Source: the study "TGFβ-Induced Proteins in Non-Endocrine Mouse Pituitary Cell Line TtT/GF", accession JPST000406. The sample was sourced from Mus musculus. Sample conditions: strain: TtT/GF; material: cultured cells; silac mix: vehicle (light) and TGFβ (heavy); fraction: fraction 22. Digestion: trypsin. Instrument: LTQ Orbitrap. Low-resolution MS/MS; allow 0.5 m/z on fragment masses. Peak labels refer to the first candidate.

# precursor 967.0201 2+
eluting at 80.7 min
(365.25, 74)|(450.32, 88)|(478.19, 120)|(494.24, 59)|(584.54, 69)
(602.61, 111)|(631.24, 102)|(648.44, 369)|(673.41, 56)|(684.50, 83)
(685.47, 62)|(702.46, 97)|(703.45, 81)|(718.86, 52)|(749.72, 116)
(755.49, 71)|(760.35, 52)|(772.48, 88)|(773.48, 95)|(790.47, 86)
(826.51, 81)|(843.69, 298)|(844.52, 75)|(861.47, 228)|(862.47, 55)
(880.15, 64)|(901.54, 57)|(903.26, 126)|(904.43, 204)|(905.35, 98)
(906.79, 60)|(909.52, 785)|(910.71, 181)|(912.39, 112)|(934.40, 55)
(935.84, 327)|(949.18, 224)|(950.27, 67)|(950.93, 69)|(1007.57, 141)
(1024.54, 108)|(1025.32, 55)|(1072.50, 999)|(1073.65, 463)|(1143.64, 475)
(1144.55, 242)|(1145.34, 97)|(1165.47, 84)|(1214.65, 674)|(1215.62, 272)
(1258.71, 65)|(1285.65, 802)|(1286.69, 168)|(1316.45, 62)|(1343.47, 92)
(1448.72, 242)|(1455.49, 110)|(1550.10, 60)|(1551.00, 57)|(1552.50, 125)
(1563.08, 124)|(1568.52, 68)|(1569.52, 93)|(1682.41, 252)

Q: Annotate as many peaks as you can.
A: 365.25 -> y3; 478.19 -> y4; 648.44 -> y6; 909.52 -> y8; 1072.50 -> y9; 1143.64 -> y10; 1214.65 -> y11; 1285.65 -> y12; 1448.72 -> y13; 790.47 -> b8; 861.47 -> b9; 1024.54 -> b10; 880.15 -> y16-H2O²⁺; 631.24 -> b6-NH3; 702.46 -> b7-NH3; 772.48 -> b8-H2O; 1007.57 -> b10-NH3; 862.47 -> b9 13C; 910.71 -> y8 13C; 1073.65 -> y9 13C; 1144.55 -> y10 13C; 1215.62 -> y11 13C; 1286.69 -> y12 13C

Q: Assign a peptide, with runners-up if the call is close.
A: VGLTNYAAAYC(+57.02)TGLLLAR(+6.02)
Conf.: 0.99

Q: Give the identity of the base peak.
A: m/z 1072.50 corresponds to y9, i.e. the last 9 residues (YCTGLLLAR), charge 1+.